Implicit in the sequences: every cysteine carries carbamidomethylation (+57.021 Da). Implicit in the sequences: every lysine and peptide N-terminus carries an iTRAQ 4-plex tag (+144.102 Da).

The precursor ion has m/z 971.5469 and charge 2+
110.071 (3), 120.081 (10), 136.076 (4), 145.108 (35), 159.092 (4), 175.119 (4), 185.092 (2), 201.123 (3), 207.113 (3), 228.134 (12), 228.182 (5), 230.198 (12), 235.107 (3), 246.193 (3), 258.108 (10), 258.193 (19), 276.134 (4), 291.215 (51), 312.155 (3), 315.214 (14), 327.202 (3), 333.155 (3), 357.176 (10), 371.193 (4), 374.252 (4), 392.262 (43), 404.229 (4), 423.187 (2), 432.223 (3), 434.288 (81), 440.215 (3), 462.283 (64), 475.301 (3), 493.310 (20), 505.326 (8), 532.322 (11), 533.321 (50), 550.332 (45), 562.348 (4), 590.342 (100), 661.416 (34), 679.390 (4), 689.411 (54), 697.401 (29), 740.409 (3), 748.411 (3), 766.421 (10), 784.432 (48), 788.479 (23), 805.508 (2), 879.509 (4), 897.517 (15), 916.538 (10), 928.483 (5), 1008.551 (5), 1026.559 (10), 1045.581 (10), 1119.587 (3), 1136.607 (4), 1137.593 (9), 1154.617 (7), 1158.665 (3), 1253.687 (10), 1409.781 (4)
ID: LGFAGVVQEISFGTTK (99%)
Formula: C84[13C]6H144N20[15N]2O25; Theoretical neutral mass: 1941.0815 Da; Error: -1.2 ppm; Explained intensity: 94%; Cleavages seen: 15 of 15; Protein match: T-complex protein 1 subunit epsilon (Cct5, P80316); Location: 353-368; Neutral mass: 1941.079 Da; Order not fixed by the main ion series: none
Ion assignments: 291.215 [y_1] | 392.262 [y_2] | 493.310 [y_3] | 550.332 [y_4] | 697.401 [y_5] | 784.432 [y_6] | 897.517 [y_7] | 1026.559 [y_8] | 1154.617 [y_9] | 1253.687 [y_10] | 1409.781 [y_12] | 258.193 [b_1] | 315.214 [b_2] | 462.283 [b_3] | 533.321 [b_4] | 590.342 [b_5] | 689.411 [b_6] | 788.479 [b_7] | 916.538 [b_8] | 1045.581 [b_9] | 1158.665 [b_10] | 374.252 [y_2-H2O] | 475.301 [y_3-H2O] | 532.322 [y_4-H2O] | 679.390 [y_5-H2O] | 766.421 [y_6-H2O] | 879.509 [y_7-H2O] | 1008.551 [y_8-H2O] | 1136.607 [y_9-H2O] | 1137.593 [y_9-NH3] | 230.198 [a_1] | 434.288 [a_3] | 505.326 [a_4] | 562.348 [a_5] | 661.416 [a_6] | 201.123 [internal IS] | 207.113 [internal SF-CO] | 228.134 [internal VQ] | 235.107 [internal SF] | 258.108 [internal QE] | 276.134 [internal GFA] | 327.202 [internal VVQ] | 333.155 [internal GFAG] | 357.176 [internal VQE] | 371.193 [internal QEI] | 120.081 [immonium F] | 145.108 [tag ion]

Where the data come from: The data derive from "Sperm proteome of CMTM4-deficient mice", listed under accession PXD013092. Species of origin: Mus musculus. Conditions of this sample: material: sperm; itraq mix: Cmtm4 knockout and wild type. Peptides were produced with trypsin as the protease. The spectra were recorded on Q Exactive.